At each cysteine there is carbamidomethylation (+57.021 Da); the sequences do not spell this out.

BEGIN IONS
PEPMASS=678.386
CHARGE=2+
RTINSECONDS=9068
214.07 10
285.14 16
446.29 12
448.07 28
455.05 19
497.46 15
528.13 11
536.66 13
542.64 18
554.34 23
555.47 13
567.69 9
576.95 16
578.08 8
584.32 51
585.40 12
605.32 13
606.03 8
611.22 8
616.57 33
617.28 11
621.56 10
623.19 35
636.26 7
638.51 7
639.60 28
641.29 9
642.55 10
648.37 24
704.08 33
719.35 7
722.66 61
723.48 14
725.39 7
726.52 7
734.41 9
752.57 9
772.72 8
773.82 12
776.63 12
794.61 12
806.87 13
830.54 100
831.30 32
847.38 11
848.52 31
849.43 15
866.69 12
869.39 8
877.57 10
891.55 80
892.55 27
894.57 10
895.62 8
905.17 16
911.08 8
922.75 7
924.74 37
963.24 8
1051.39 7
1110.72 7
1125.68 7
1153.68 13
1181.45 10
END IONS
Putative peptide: [+43.0058]-GLAYPARPAQLR (confidence 0.85)
Theoretical neutral mass: 1354.7470 Da | Share of listed intensity explained: 15% | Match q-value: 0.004 | Organism: Homo sapiens | Observed mass: 1354.757 Da | Residues whose order the peaks leave open: G1-L2, P5-R7, A9-L11
Peak annotations: y5 584.32, b4 448.07, y8^2+ 455.05, b3 285.14, y5 isotope 585.40, b11 1181.45, b2 214.07, b8 869.39, b10-NH3 1051.39, y10-NH3 1125.68

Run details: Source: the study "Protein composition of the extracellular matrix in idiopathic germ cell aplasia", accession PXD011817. The sample was obtained from Homo sapiens. The peptides come from proteins digested with trypsin. Source instrument: LTQ Orbitrap. The fragment scans are low resolution (about ±0.5 m/z).